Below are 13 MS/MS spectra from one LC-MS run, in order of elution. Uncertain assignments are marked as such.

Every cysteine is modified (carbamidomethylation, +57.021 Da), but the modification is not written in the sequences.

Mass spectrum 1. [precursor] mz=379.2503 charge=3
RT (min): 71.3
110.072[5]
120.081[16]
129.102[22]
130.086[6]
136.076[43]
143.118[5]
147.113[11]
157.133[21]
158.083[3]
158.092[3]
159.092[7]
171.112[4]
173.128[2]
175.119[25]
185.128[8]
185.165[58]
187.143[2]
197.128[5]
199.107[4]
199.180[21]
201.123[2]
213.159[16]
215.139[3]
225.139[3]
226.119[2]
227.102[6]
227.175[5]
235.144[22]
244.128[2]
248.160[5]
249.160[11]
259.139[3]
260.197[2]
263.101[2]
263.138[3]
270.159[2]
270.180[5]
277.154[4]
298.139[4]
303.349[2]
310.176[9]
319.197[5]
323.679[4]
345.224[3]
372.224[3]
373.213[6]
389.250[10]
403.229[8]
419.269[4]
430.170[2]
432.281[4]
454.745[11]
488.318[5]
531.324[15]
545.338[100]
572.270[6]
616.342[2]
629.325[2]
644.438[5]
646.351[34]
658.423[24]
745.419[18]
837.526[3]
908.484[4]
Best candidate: unassigned

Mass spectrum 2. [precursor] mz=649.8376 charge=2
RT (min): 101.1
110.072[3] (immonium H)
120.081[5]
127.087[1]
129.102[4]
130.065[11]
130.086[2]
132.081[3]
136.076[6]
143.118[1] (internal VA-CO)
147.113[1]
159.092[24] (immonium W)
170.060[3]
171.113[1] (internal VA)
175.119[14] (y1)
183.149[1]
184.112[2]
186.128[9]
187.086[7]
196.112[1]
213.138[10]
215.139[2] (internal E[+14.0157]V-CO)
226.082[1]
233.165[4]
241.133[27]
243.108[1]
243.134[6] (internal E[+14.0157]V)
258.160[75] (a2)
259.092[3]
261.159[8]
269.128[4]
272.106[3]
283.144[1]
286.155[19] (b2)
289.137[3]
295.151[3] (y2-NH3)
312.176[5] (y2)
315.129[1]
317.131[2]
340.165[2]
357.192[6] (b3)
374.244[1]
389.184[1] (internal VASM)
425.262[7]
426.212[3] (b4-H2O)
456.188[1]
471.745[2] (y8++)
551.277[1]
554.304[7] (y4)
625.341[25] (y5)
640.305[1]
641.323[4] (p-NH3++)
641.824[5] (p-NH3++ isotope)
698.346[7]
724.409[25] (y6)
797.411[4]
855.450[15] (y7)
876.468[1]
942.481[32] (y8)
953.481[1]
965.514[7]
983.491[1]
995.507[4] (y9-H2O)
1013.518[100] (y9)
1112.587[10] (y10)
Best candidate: WVASMVAE[+14.0157]VHR (confidence 0.50) or something unlisted (confidence 0.50)

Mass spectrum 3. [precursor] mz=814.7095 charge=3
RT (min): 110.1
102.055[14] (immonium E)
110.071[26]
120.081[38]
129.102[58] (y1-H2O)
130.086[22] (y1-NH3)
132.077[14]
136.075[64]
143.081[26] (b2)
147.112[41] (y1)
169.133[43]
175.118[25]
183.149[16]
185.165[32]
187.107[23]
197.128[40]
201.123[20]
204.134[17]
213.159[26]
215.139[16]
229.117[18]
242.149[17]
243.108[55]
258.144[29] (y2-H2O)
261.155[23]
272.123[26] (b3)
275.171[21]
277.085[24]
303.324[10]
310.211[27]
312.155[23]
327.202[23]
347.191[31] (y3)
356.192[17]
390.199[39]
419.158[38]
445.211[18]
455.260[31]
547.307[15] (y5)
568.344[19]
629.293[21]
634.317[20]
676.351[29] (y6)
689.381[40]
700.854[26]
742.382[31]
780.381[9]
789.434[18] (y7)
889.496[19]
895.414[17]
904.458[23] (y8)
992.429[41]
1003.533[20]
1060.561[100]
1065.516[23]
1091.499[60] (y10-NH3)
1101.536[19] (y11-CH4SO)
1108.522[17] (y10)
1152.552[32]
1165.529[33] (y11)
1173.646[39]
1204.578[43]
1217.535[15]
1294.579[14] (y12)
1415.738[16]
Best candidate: AAEMPIIM[+31.9898]ASTEGGM[+15.9949]DIETVAEK (confidence 0.70) or AAEM[+31.9898]PIIMASTEGGM[+15.9949]DIETVAEK (confidence 0.15) or something unlisted (confidence 0.15)
The doubt is over which residue is modified.

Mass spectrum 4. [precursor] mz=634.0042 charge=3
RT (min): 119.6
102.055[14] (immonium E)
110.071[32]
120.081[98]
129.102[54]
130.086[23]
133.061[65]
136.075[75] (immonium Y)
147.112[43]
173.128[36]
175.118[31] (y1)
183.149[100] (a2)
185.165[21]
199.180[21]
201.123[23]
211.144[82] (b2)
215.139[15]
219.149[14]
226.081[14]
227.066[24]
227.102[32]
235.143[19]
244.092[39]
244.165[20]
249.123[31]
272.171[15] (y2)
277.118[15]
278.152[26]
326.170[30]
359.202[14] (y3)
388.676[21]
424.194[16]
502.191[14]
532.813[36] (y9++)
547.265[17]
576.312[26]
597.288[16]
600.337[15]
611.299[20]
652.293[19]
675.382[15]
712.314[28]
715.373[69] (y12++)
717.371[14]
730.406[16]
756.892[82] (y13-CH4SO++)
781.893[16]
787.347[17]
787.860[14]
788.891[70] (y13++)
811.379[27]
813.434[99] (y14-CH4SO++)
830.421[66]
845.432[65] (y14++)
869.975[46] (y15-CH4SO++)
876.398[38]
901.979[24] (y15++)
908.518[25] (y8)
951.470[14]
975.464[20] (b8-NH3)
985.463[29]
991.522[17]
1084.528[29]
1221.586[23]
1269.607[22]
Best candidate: PLIM[+15.9949]YSDRPPLLESPR (confidence 0.99)
Calculated monoisotopic mass: 1898.9924 Da
Error: -0.9 ppm

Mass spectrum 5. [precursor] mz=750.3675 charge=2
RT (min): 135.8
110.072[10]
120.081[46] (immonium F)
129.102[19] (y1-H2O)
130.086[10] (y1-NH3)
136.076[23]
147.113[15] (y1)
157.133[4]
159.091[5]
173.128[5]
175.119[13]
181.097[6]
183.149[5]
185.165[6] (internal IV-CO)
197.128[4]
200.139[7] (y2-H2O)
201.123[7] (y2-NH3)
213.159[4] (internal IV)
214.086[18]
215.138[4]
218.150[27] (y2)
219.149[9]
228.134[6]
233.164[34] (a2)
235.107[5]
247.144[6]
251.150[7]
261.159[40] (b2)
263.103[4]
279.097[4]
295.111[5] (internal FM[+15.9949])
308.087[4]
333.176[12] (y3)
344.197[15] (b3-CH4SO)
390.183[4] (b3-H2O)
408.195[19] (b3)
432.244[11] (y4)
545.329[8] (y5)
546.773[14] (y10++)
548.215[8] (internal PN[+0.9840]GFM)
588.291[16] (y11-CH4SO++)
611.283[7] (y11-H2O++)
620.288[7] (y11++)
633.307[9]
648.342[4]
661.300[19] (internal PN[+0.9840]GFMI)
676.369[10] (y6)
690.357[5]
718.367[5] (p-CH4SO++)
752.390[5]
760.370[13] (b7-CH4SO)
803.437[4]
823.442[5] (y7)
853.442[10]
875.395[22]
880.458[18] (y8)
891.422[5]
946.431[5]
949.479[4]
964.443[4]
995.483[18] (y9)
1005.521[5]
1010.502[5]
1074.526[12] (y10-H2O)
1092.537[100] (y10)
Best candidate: LFM[+15.9949]PN[+0.9840]GFMIVDAK (confidence 0.99)
Calculated monoisotopic mass: 1498.7200 Da
Error: +0.3 ppm

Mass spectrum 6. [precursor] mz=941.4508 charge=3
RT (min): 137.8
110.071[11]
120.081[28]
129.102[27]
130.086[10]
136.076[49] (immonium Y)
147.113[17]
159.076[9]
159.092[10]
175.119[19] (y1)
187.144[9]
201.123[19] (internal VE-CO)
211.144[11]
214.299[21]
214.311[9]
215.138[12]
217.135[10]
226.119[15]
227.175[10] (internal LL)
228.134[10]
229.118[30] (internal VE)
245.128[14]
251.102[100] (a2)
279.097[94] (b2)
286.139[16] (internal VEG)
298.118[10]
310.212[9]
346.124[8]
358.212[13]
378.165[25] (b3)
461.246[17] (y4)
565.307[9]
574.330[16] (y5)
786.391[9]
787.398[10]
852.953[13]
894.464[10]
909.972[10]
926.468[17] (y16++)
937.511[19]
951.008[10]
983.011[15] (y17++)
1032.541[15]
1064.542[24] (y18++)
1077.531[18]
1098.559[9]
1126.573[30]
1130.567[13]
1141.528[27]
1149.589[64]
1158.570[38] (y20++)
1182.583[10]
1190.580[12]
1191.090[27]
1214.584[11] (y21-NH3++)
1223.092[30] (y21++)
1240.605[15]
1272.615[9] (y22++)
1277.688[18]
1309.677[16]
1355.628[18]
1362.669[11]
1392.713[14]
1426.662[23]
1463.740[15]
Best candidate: DYVEGMYLMLQADKADT[+27.9949]YLLATNR (confidence 0.40) or something unlisted (confidence 0.60)

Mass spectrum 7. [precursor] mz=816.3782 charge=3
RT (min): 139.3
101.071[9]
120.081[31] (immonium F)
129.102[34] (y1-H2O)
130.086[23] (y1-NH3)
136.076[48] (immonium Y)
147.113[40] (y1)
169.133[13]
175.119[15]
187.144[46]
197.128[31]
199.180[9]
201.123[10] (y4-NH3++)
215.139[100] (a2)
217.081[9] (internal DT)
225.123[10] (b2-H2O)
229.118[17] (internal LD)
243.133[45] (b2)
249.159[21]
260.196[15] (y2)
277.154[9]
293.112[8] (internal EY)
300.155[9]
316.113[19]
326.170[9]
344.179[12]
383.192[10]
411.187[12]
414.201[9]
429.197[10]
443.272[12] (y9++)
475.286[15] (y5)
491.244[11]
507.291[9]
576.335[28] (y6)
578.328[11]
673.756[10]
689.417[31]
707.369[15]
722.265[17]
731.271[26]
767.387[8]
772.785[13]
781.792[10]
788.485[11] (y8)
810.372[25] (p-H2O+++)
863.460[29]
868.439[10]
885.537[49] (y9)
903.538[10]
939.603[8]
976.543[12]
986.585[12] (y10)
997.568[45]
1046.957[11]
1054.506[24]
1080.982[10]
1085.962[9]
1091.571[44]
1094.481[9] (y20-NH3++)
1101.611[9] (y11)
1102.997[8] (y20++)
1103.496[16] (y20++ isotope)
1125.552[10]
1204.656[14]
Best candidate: ELLDEYEFPGDDTPIVTGSALK, carrying a calcium ion in place of two protons (+37.947 Da) at an undetermined site (confidence 0.40) or something unlisted (confidence 0.60)

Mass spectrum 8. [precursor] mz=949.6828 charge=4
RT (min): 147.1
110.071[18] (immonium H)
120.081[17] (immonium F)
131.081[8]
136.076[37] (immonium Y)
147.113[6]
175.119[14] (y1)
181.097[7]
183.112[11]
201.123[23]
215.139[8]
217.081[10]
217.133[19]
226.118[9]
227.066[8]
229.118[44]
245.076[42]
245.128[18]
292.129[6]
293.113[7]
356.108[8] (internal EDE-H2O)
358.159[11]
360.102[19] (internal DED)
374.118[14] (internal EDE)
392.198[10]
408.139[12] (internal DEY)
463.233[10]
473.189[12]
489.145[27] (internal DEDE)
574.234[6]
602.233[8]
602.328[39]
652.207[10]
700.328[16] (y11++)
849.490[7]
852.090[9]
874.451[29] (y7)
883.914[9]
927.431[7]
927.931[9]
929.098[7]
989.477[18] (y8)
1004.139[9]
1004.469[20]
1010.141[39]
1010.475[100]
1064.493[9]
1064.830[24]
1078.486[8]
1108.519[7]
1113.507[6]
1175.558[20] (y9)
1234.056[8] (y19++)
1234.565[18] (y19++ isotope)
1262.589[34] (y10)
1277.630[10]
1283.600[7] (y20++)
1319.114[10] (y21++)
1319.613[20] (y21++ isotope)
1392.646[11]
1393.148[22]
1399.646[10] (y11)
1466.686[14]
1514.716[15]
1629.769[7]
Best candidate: VDEDEYPFYAVNQRPMFMYHSWDSQNAWLR selected as M+1 (confidence 0.90)
Calculated monoisotopic mass: 3793.6718 Da

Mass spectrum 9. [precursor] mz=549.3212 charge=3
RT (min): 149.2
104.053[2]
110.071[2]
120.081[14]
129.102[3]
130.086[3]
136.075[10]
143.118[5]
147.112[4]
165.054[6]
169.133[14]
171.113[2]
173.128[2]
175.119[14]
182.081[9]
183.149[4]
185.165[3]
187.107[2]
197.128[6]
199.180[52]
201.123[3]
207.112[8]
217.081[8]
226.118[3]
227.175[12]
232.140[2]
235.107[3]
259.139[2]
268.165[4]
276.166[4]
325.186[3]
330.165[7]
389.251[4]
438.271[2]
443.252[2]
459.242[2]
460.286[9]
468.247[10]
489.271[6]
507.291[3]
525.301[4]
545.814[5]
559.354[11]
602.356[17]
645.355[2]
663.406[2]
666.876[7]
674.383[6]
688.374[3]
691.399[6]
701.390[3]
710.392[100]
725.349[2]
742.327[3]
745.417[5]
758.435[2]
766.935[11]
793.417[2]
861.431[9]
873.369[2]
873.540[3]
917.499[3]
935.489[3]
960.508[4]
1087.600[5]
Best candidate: no peptide assigned

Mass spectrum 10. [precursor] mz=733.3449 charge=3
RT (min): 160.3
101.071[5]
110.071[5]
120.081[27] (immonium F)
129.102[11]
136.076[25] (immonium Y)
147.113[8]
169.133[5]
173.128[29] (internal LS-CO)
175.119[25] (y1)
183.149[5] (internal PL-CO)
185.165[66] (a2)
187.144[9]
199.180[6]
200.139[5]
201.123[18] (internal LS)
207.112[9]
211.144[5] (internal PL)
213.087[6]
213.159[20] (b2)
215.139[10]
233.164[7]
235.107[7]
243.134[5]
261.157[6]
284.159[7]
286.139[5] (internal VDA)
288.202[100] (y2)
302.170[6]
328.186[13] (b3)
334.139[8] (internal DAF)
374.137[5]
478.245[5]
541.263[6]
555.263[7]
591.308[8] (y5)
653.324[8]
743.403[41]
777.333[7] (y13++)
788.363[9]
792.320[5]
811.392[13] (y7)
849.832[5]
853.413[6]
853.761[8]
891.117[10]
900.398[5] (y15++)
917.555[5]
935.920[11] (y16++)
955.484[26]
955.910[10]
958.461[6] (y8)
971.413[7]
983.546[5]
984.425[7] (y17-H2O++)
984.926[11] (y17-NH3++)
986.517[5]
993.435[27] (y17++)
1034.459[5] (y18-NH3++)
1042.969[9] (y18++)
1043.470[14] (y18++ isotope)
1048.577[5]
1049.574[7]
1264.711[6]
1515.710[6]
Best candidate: IVDAFVPLSEMFGYSTDLR and a potassium ion in place of a proton (+37.956 Da), position not fixed by the fragments (confidence 0.90)

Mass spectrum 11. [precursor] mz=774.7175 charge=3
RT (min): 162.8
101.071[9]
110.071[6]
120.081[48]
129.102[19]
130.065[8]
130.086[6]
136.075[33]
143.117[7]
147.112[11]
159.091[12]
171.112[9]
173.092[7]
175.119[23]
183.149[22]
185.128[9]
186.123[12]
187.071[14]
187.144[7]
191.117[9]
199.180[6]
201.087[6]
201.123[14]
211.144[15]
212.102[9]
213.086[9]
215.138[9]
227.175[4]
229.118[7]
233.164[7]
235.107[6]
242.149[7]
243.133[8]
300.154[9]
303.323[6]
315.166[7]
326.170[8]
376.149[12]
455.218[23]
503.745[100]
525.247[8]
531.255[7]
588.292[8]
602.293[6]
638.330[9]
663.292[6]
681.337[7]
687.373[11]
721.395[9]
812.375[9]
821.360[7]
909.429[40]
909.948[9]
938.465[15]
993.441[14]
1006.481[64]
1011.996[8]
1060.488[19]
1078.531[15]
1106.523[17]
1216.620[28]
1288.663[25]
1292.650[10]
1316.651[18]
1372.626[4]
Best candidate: not identified

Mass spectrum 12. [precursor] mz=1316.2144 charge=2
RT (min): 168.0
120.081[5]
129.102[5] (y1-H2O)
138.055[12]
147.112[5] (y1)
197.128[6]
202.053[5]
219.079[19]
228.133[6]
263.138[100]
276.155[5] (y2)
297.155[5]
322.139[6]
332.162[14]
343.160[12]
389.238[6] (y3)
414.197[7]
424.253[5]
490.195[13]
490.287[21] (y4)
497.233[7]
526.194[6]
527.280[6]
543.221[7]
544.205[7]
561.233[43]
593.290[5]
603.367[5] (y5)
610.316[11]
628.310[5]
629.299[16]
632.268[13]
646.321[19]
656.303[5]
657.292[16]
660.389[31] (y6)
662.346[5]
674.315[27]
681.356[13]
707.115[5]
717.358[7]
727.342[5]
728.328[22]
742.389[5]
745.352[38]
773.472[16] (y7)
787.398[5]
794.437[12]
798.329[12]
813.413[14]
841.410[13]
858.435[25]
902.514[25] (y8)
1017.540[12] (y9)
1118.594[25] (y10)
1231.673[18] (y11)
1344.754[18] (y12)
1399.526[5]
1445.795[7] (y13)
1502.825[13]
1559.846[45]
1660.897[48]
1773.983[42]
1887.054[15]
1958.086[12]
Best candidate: AMLN[+0.9840]DIAILTGATLITDELGLTLEK selected as M+1 (confidence 0.90)
Calculated monoisotopic mass: 2629.4136 Da

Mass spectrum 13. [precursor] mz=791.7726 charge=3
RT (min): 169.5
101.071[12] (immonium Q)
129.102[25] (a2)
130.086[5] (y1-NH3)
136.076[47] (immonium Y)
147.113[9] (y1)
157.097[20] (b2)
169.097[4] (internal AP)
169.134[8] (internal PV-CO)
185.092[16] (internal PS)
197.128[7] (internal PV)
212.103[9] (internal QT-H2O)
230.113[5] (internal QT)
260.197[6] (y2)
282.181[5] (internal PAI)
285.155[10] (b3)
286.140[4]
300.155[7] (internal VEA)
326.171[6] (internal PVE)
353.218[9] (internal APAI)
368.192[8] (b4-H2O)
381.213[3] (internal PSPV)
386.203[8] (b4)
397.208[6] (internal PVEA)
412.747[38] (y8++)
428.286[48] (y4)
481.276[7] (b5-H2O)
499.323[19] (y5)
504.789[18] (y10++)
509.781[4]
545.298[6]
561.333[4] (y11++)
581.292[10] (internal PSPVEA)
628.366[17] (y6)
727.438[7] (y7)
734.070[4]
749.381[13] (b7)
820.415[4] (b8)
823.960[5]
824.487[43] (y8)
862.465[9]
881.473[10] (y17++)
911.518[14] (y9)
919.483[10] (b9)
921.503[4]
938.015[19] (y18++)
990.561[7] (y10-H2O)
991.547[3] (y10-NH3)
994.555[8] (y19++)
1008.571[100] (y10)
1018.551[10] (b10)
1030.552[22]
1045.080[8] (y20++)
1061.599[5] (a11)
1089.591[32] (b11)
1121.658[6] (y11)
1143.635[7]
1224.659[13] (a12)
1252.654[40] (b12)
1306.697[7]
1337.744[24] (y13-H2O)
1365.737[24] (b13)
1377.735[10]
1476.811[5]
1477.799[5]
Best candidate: GVQTLLDAVVAYLPSPVEAPAIK, carrying a sodium ion in place of a proton (+21.982 Da) at an undetermined site (confidence 0.90)

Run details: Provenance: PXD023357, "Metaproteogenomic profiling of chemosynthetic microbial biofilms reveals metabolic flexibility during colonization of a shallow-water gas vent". Experimental condition: organism: microbial mat metagenome (Epsilon- and Gammaproteobacteria); material: filamentous microbial biofilm; setting: shallow-water marine gas vent, about 3 m depth; extract: total protein, Laemmli buffer and urea, in-gel trypsin digest; method: label-free nanoLC-MS/MS, C18, Q Exactive HF, data-dependent acquisition. For digestion, trypsin was used.